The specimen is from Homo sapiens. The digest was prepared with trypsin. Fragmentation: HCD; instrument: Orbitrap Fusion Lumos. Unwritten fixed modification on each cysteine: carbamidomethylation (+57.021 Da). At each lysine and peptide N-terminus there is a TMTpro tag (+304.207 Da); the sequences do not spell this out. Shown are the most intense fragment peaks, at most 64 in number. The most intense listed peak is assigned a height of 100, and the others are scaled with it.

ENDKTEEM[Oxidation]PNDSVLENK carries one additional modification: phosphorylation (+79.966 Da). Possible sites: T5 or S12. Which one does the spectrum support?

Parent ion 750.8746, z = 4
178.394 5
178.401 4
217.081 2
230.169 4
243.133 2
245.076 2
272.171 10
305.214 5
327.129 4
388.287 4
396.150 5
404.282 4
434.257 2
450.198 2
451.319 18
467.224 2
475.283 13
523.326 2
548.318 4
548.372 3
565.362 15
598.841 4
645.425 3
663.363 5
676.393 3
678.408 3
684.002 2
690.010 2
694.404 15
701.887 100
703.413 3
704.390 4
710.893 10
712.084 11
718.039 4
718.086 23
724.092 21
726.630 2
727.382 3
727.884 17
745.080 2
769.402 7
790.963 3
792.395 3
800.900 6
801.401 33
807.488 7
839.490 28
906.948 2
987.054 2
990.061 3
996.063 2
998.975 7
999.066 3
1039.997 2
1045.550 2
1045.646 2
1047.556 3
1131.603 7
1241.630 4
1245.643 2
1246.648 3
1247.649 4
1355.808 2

The site is S12: ENDKTEEM[Oxidation]PNDS[Phospho]VLENK. Putting the modification on S12 matches b6^2 at 663.363, b7^2 at 727.884 and b8^2 at 801.401; putting it on T5 does not.

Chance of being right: 99%
Annotated peaks: {"801.40": "b8^2", "451.32": "y1", "727.88": "b7^2", "565.36": "y2", "694.40": "y3", "807.49": "y4", "998.98": "b12-H3PO4^2", "663.36": "b6^2", "305.21": "whole tag", "327.13": "internal PND", "598.84": "b5^2", "548.32": "b4^2", "676.39": "y3-H2O", "792.40": "b8-H2O^2", "434.26": "b1", "906.95": "b10^2"}